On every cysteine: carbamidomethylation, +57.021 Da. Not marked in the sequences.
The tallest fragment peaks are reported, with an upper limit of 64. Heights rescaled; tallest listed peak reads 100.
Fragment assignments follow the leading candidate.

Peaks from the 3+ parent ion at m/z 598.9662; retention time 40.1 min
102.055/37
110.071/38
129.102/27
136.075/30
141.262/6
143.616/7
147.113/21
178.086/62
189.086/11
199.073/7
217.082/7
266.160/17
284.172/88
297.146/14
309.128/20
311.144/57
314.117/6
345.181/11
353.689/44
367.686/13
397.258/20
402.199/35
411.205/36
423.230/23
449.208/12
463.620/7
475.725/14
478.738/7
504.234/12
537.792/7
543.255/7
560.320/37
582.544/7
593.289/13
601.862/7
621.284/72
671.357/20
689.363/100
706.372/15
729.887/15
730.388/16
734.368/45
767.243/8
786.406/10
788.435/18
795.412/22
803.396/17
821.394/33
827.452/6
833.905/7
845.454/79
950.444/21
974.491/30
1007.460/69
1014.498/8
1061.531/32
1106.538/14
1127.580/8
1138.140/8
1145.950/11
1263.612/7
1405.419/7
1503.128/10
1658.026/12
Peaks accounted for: 147.113 y1; 284.172 y2; 397.258 y3; 560.320 y4; 689.363 y5; 345.181 y5^2+; 788.435 y6; 845.454 y7; 423.230 y7^2+; 974.491 y8; 1061.531 y9; 729.887 y12^2+; 795.412 y13^2+; 621.284 b4; 311.144 b4^2+; 734.368 b5; 367.686 b5^2+; 821.394 b6; 411.205 b6^2+; 950.444 b7; 475.725 b7^2+; 1007.460 b8; 504.234 b8^2+; 1106.538 b9; 129.102 y1-18; 266.160 y2-18; 671.357 y5-18; 827.452 y7-18; 478.738 y8-18^2+; 786.406 y13-18^2+; 803.396 b6-18; 402.199 b6-18^2+; 178.086 a1; 309.128 a2; 706.372 a5; 593.289 p-17^3+; 189.086 internal SE-28; 199.073 internal SE-18; 217.082 internal SE; 449.208 internal GVEY; 543.255 internal EYIH; 102.055 imm. E; 110.071 imm. H; 136.075 imm. Y; 730.388 y12^2+ 13C
Proposed peptide: (ac)-YMRQISEGVEYIHK
Confidence: 0.99
Lower-ranked matches: none
Modifications: acetylation on the N-terminus; Matched intensity: 87%; Protein: Myosin light chain kinase, smooth muscle (MYLK, Q15746); Residues: 1565-1578; Organism: Homo sapiens

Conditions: This sample is of Homo sapiens origin. Cleavage enzyme: trypsin. For these spectra the fragmentation method was HCD.